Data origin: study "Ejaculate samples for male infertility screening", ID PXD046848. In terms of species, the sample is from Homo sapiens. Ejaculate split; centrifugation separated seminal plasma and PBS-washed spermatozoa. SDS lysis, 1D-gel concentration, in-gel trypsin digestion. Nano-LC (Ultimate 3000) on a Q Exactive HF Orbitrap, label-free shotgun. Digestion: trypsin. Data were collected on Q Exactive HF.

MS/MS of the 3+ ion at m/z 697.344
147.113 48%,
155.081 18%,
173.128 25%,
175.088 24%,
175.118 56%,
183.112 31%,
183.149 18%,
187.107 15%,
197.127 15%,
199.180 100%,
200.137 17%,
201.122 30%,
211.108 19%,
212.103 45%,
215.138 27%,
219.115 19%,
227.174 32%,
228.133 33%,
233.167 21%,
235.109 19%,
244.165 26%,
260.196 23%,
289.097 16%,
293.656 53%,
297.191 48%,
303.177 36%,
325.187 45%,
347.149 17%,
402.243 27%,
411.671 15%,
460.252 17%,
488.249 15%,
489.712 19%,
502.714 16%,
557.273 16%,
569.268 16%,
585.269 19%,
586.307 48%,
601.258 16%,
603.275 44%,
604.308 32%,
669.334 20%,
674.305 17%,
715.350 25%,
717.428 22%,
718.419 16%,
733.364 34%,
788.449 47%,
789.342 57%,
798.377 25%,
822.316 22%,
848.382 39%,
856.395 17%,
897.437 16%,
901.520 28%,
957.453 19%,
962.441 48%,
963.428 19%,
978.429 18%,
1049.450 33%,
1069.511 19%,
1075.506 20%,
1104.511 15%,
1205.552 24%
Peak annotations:
| m/z | ion |
|---|---|
| 175.12 | y1 +R |
| 303.18 | y2 +Q |
| 402.24 | y3 +V |
| 604.31 | y4 +W[Oxidation] |
| 733.36 | y5 +E |
| 848.38 | y6 +D |
| 962.44 | y7 +N |
| 1075.51 | y8 +L |
| 227.17 | b2 +II |
| 586.31 | y4-H2O |
| 715.35 | y5-H2O |
| 199.18 | a2 |
| 212.10 | PGG internal |
| 228.13 | GGI internal |
| 325.19 | IPGG internal |
| 488.25 | PGGIY internal |
| 603.28 | PGGIYD internal |
Ranked matches:
1) IIPGGIYDADLNDEW[Oxidation]VQR 0.40